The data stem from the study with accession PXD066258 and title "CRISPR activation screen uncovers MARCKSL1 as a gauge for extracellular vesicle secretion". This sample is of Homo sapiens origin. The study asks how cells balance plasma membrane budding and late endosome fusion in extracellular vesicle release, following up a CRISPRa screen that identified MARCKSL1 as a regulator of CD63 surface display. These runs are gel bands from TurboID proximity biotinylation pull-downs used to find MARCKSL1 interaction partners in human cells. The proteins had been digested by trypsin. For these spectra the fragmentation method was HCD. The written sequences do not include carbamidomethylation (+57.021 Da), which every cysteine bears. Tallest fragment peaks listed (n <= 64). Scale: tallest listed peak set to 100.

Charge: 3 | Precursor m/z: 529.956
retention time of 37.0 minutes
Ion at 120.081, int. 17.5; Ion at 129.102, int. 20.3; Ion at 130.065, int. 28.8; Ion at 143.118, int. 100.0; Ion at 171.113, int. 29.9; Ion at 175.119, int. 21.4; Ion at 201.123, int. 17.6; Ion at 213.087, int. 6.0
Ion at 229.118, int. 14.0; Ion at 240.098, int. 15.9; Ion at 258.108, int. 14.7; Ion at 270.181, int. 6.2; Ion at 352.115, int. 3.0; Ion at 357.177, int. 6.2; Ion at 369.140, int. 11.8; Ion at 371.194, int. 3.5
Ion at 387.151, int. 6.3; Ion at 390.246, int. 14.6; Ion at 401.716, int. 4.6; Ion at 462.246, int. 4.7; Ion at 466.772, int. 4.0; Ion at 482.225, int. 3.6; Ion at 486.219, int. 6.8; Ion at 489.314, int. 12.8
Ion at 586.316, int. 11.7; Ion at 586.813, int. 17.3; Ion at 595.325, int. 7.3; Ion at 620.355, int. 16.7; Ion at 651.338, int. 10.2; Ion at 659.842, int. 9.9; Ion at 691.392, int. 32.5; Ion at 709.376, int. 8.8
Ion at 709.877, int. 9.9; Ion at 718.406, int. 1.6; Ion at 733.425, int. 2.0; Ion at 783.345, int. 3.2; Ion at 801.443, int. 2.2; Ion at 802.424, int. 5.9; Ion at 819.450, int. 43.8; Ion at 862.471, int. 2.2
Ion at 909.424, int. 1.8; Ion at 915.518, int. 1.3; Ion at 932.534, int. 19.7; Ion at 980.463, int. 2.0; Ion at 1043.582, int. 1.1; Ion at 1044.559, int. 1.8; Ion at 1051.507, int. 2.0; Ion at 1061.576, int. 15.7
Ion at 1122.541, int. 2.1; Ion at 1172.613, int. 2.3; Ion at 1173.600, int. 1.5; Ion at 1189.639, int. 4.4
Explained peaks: [(175.119, "y1 +R"), (390.246, "y3 +SK"), (489.314, "y4 +V"), (620.355, "y5 +M"), (691.392, "y6 +A"), (819.450, "y7 +Q"), (932.534, "y8 +I"), (466.772, "y8++"), (1061.576, "y9 +E"), (1189.639, "y10 +Q"), (595.325, "y10++"), (659.842, "y11++ +E"), (709.376, "y12++ +V"), (171.113, "b2 +GI"), (270.181, "b3 +V"), (801.443, "y7-H2O"), (802.424, "y7-NH3"), (401.716, "y7-NH3++"), (1044.559, "y9-NH3"), (1172.613, "y10-NH3"), (586.316, "y10-H2O++"), (586.813, "y10-NH3++"), (143.118, "a2"), (201.123, "int(VE-CO)"), (229.118, "int(VE)"), (240.098, "int(EQ-H2O)"), (258.108, "int(EQ)"), (357.177, "int(VEQ)"), (369.140, "int(EQE-H2O)"), (371.194, "int(QEI)"), (387.151, "int(EQE)"), (486.219, "int(VEQE)"), (709.877, "y12++ isotope")]
Call: GIVEQEIQAMVSKR
Est. probability: 99%
PTMs: none
Formula: C67H118N20O22S
Calculated monoisotopic mass: 1586.8450 Da
Share of listed intensity explained: 81%
Backbone bonds with an ion: 11 of 13
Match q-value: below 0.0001
Protein's organism: Homo sapiens
Neutral mass: 1586.846 Da